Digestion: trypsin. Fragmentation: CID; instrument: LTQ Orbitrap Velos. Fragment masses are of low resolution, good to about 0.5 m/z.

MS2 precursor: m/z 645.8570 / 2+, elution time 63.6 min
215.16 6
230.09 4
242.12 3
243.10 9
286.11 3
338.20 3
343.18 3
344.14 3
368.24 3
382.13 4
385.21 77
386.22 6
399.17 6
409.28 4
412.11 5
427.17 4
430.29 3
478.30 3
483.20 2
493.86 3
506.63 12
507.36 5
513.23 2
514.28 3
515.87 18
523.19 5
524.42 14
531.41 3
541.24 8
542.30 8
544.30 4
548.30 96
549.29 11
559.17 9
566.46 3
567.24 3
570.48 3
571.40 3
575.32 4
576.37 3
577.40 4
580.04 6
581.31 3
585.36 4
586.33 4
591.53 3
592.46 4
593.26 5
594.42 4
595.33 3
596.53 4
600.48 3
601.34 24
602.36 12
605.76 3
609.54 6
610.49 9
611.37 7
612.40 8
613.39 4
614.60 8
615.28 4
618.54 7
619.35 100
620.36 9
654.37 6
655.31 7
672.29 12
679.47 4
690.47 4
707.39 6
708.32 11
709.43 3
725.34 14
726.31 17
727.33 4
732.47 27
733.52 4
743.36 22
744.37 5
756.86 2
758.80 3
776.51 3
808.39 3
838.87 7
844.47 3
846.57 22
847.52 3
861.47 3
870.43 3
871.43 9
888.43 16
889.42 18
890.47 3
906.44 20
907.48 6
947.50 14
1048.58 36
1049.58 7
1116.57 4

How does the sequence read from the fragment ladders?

The precursor m/z of 645.8570 at charge 2+ translates to a neutral mass of 1289.699 Da.

Start at 19.018 (water plus a proton) and follow the y series from the C-terminus:
y(n) 385.21: +366.19 = a stretch that the mass alone does not identify
y(n) 548.30: +163.09 = Y
y(n) 619.35: +71.05 = A
y(n) 732.47: +113.12 = L/I
y(n) 846.57: +114.10 = N
y(n) 947.50: +100.93 = T
y(n) 1048.58: +101.08 = T
Going from the last y ion to the whole peptide (MH+): 242.13 = a gap (could be E + L/I, or K/Q + N, in either order)

Start at 1.007 (a proton) and follow the b series from the N-terminus:
b2 243.10: +242.09 = a gap (could be E + L/I, or K/Q + N, in either order)
b3 344.14: +101.04 = T
b5 559.17: +215.03 = a gap (could be K/Q + S, or N + T, in either order)
b6 672.29: +113.12 = L/I
b7 743.36: +71.07 = A
b8 906.44: +163.08 = Y
b10 1116.57: +210.13 = a gap (could be L/I + P, in either order)
MH+ less water exceeds the last b ion by 156.13, corresponding to R

Partial sequence: [242.09]TTNLAY[210.13]R. L stands for leucine or isoleucine, which have the same mass.

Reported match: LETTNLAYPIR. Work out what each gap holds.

242.09 Da is LE, whose residues add up to 242.127.
210.13 Da is PI, whose residues add up to 210.137.
The peptide's calculated mass is 1289.698 Da.

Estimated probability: 99%
Peak identities: y3 385.21, y4 548.30, y5 619.35, y6 732.47, y7 846.57, y8 947.50, y9 1048.58, b2 243.10, b3 344.14, b5 559.17, b6 672.29, b7 743.36, b8 906.44, b10 1116.57, y3-NH3 368.24, y5-H2O 601.34, y9-H2O²⁺ 515.87, b4-H2O 427.17, b5-H2O 541.24, b5-NH3 542.30, b6-H2O 654.37, b6-NH3 655.31, b7-H2O 725.34, b7-NH3 726.31, b8-H2O 888.43, b8-NH3 889.42, a2 215.16, y3 13C 386.22, y4 13C 549.29, y5 13C 620.36, b7-NH3 13C 727.33, y6 13C 733.52, b7 13C 744.37, y7 13C 847.52, b8-NH3 13C 890.47, b8 13C 907.48, y9 13C 1049.58